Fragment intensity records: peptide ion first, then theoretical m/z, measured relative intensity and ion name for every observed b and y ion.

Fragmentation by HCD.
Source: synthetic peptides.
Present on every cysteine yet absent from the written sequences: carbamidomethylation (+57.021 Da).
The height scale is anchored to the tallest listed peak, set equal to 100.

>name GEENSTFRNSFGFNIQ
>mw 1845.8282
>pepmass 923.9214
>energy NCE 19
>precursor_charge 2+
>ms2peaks
147.076 16 y1;
187.071 3 b2;
260.160 25 y2;
316.114 2 b3;
374.203 16 y3;
430.157 3 b4;
517.189 3 b5;
521.272 5 y4;
578.293 9 y5;
618.237 2 b6;
663.789 2 b12++;
725.362 8 y6;
737.323 6 b13++;
765.305 2 b7;
766.368 3 y13++;
794.345 49 b14++;
812.394 4 y7;
830.889 3 y14++;
850.887 100 b15++;
921.406 11 b8;
926.437 4 y8;
1035.449 7 b9;
1082.538 7 y9;
1122.481 10 b10;
1229.606 6 y10;
1269.549 21 b11;
1326.571 9 b12;
1330.654 4 y11;
1417.686 4 y12;
1473.639 22 b13;
1587.682 13 b14;
1700.766 5 b15

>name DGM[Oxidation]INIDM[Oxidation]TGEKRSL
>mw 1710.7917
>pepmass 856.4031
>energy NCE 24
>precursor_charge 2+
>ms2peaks
320.091 43 b3;
375.235 14 y3;
433.175 11 b4;
503.330 22 y4;
547.218 12 b5;
640.319 19 y11++;
660.302 20 b6;
689.394 13 y6;
696.861 21 y12++;
747.340 15 b13++;
770.379 10 y13++;
775.329 16 b7;
790.442 15 y7;
790.856 11 b14++;
798.890 100 y14++;
937.477 34 y8;
1052.504 35 y9;
1165.588 13 y10;
1209.476 5 b11;
1279.631 21 y11

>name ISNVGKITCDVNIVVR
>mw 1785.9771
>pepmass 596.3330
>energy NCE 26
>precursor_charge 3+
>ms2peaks
175.119 5 y1;
201.123 21 b2;
274.187 5 y2;
300.695 1 y5++;
315.166 10 b3;
373.256 18 y3;
414.235 8 b4;
486.340 10 y4;
487.758 2 y8++;
538.282 1 y9++;
544.774 6 b10++;
594.824 1 y10++;
599.351 4 b6;
600.383 39 y5;
651.330 4 b12++;
658.871 4 y11++;
687.382 69 y12++;
699.451 7 y6;
707.872 2 b13++;
712.435 3 b7;
736.916 24 y13++;
793.938 78 y14++;
814.478 9 y7;
837.454 100 y15++;
974.509 9 y8;
1075.556 21 y9;
1088.541 6 b10;
1188.641 11 y10

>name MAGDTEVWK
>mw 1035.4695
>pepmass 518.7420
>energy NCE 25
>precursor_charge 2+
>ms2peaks
147.113 4 y1;
203.085 36 b2;
260.106 3 b3;
333.192 9 y2;
375.133 3 b4;
432.261 3 y3;
453.222 3 y8++;
561.303 2 y4;
662.351 10 y5;
704.292 1 b7;
777.378 5 y6;
834.399 100 y7;
890.371 1 b8;
905.436 68 y8

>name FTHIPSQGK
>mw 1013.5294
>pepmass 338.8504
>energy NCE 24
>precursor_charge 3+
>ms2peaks
147.113 3 y1;
166.600 1 y3++;
193.595 3 b3++;
204.134 11 y2;
249.123 1 b2;
258.642 54 y5++;
298.663 1 b5++;
332.193 9 y3;
383.714 11 y7++;
386.182 80 b3;
406.208 1 b7++;
419.225 32 y4;
434.238 58 y8++;
499.266 17 b4;
516.278 100 y5;
596.319 1 b5;
629.362 20 y6;
683.351 1 b6;
766.421 1 y7

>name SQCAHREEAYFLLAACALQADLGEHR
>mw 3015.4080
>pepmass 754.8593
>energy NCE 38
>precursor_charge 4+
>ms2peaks
175.119 51 y1;
216.098 11 b2;
312.178 31 y2;
376.129 3 b3;
441.220 5 y3;
498.242 24 y4;
499.709 14 b8++;
535.228 45 b9++;
584.225 3 b5;
611.326 51 y5;
616.759 70 b10++;
690.294 100 b11++;
726.353 22 y6;
740.326 3 b6;
746.836 70 b12++;
797.390 40 y7;
803.378 27 b13++;
838.896 16 b14++;
840.398 3 b22+++;
874.415 3 b15++;
925.449 30 y8;
998.411 5 b8;
1038.533 15 y9;
1046.491 3 b18++;
1069.448 8 b9;
1109.570 9 y10;
1232.511 6 b10;
1269.600 5 y11;
1340.638 5 y12;
1379.580 4 b11;
1492.664 3 b12

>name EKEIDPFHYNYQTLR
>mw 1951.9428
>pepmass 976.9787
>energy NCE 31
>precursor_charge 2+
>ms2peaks
175.119 12 y1;
258.145 11 b2;
387.187 18 b3;
389.251 3 y3;
500.271 8 b4;
517.309 4 y4;
547.773 9 y8++;
615.298 33 b5;
669.833 29 y10++;
680.373 5 y5;
727.347 9 y11++;
783.889 9 y12++;
794.416 15 y6;
848.410 15 y13++;
859.420 4 b7;
912.457 6 y14++;
957.479 29 y7;
996.479 5 b8;
1094.538 20 y8;
1159.542 3 b9;
1241.606 7 y9;
1338.659 100 y10;
1436.648 3 b11;
1453.686 20 y11;
1566.770 4 y12;
1695.812 3 y13

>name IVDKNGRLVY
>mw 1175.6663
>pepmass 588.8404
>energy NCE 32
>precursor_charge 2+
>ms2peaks
182.081 45 y1;
213.160 18 b2;
281.150 3 y2;
328.187 6 b3;
392.227 10 b7++;
425.251 20 y7++;
448.769 8 b8++;
482.764 27 y8++;
498.303 8 b9++;
532.298 27 y9++;
550.335 2 y4;
607.356 19 y5;
721.399 56 y6;
783.447 19 b7;
849.494 32 y7;
896.531 3 b8;
964.521 100 y8;
1063.589 15 y9

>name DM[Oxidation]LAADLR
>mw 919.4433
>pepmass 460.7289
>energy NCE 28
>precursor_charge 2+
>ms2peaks
175.119 5 y1;
263.070 94 b2;
288.203 86 y2;
329.698 1 y6++;
376.154 24 b3;
403.230 12 y3;
447.191 6 b4;
474.267 34 y4;
518.228 1 b5;
545.304 92 y5;
633.255 1 b6;
658.388 100 y6

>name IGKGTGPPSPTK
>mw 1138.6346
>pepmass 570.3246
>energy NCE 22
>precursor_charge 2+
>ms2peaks
147.113 9 y1;
299.208 36 b3;
345.213 28 y3;
356.229 12 b4;
432.245 3 y4;
457.277 21 b5;
485.272 86 y10++;
513.783 77 y11++;
514.298 52 b6;
529.298 3 y5;
611.351 3 b7;
626.351 27 y6;
683.372 36 y7;
708.404 3 b8;
784.420 21 y8;
795.436 21 b9;
841.441 100 y9;
993.536 11 b11;
1026.558 3 y11

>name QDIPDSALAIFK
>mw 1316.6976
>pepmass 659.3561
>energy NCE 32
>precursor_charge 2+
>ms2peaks
147.113 7 y1;
244.093 75 b2;
294.181 19 y2;
357.177 33 b3;
407.265 9 y3;
478.302 12 y4;
481.271 43 y9++;
537.813 2 y10++;
591.386 7 y5;
662.424 5 y6;
727.326 1 b7;
749.456 19 y7;
840.410 1 b8;
864.483 17 y8;
911.447 1 b9;
961.535 100 y9;
1074.619 8 y10;
1189.646 3 y11

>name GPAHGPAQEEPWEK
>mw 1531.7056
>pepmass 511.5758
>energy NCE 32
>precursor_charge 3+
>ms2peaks
147.113 75 y1;
155.081 38 b2;
226.119 23 b3;
276.155 21 y2;
280.147 23 y4++;
294.648 22 b7++;
358.677 20 b8++;
363.178 15 b4;
420.199 22 b5;
423.199 19 b9++;
462.235 12 y3;
559.287 100 y4;
588.289 43 b7;
688.330 29 y5;
716.347 20 b8;
817.373 44 y6

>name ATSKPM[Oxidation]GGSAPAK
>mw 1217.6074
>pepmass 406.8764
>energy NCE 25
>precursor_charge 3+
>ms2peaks
147.113 6 y1;
173.092 17 b2;
315.203 5 y3;
416.205 37 y9++;
473.272 1 y5;
480.253 9 y10++;
523.769 100 y11++;
530.293 1 y6;
574.292 48 y12++;
587.315 4 y7;
831.403 22 y9;
833.382 2 b9

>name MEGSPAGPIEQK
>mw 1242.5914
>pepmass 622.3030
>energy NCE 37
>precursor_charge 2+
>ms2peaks
147.113 18 y1;
261.090 71 b2;
275.171 17 y2;
318.112 34 b3;
404.214 13 y3;
405.144 7 b4;
420.235 17 y8++;
614.351 31 y5;
671.372 65 y6;
742.409 30 y7;
839.462 100 y8;
983.516 31 y10;
1112.558 5 y11